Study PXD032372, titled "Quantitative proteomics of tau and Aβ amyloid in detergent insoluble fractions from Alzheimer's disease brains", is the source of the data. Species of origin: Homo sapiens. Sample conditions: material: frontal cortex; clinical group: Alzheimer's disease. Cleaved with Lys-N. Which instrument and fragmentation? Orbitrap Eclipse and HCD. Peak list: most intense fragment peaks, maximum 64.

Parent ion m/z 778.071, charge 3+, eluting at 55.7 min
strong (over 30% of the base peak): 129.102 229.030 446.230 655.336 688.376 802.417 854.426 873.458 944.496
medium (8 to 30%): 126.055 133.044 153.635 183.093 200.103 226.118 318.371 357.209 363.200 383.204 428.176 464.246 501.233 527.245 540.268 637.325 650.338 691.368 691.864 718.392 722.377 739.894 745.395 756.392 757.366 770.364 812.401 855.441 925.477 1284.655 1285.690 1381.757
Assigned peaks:
- y3 +PQL, 357.209
- y6 +PPH, 688.376
- y7 +G, 745.395
- y8 +G, 802.417
- y9 +A, 873.458
- y10 +A, 944.496
- y14, 1284.655
- y15++ +P, 691.368
- y16++ +P, 739.894
- b2 +AQ, 200.103
- b8, 854.426
- y10-NH3++, 464.246
- b13-H2O++, 650.338
- internal-PQ, 226.118
- internal-PPPA, 363.200
- internal-PSQD, 428.176
- internal-PSQDV, 527.245
- y15++ M+1, 691.864
Sequence: AQKPSQDVPPPATAAAGGPPHPQL
Confidence in the match: 90%
Could also be: none
Chemical formula: C103H162N30O32
Calculated mass: 2331.1971 Da
Explained intensity: 54%
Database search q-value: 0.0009
Species: Homo sapiens
Precursor neutral mass: 2331.191 Da
Specificity: one end was not made by the enzyme